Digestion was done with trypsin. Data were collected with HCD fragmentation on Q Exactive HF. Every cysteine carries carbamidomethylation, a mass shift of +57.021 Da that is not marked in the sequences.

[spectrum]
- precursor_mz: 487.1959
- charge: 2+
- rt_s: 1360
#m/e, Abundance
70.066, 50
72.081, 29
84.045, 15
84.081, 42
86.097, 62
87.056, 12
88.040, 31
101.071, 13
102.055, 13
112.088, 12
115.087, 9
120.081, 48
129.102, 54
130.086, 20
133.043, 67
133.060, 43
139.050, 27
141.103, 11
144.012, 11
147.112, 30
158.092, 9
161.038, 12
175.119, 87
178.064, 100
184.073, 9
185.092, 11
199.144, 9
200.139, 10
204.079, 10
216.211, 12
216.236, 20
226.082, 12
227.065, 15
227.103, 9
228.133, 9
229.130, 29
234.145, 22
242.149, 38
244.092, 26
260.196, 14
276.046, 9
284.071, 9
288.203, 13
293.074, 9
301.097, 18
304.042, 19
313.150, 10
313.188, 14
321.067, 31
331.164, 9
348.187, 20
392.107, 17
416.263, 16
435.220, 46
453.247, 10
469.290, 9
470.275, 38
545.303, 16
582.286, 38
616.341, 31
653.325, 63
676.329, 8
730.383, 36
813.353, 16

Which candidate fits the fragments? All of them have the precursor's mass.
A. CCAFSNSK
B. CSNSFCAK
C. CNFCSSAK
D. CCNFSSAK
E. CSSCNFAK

Select A (CCAFSNSK). For the b and y ions, the match counts are 9 for A, 2 for B, 2 for C, 4 for D and 2 for E.

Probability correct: 99%
Marked peaks:
* 84.081 = imm K-NH3
* 87.056 = imm N
* 120.081 = imm F
* 129.102 = y1-H2O
* 130.086 = y1-NH3
* 133.043 = a1
* 147.112 = y1
* 234.145 = y2
* 293.074 = a2
* 321.067 = b2
* 331.164 = y3-NH3
* 348.187 = y3
* 392.107 = b3
* 435.220 = y4
* 582.286 = y5
* 653.325 = y6
* 813.353 = y7